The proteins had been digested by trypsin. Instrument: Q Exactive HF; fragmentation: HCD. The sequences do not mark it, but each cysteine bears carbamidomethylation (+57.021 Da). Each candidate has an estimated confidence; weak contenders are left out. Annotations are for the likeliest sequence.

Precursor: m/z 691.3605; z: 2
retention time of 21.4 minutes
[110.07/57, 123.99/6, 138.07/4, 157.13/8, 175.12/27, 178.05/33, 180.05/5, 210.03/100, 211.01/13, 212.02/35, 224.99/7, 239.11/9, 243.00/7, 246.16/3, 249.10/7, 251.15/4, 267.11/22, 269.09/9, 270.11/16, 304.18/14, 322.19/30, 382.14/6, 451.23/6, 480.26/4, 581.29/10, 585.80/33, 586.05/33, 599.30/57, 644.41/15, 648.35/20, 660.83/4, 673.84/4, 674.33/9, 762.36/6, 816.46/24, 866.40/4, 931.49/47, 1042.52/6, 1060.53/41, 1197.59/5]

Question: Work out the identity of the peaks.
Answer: 599.30 y_11²⁺, 110.07 H immonium, 931.49 y_9, 1060.53 y_10, 322.19 b_3, 175.12 y_1, 816.46 y_8, 267.11 internal-HE, 644.41 y_6, 304.18 b_3-H2O, 239.11 internal-HE-CO, 157.13 a_2, 249.10 internal-HE-H2O, 382.14 internal-HEN[Deamidated], 451.23 b_4, 1042.52 y_10-H2O, 1197.59 y_11, 251.15 internal-IH, 246.16 y_2

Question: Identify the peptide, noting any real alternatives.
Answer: AIHEN[Deamidated]GDATLLAR (prob. 99%)

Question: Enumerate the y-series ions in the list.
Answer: y1, y2, y6, y8, y9, y10 and y11.

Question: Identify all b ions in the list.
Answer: b3 and b4.

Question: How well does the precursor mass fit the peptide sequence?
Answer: By calculation the m/z is 691.3571, which means an error of +4.8 ppm.

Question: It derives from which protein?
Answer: CRISPR-associated protein Csb1 (csb, A0A0S4KVR9), residues 131 to 143.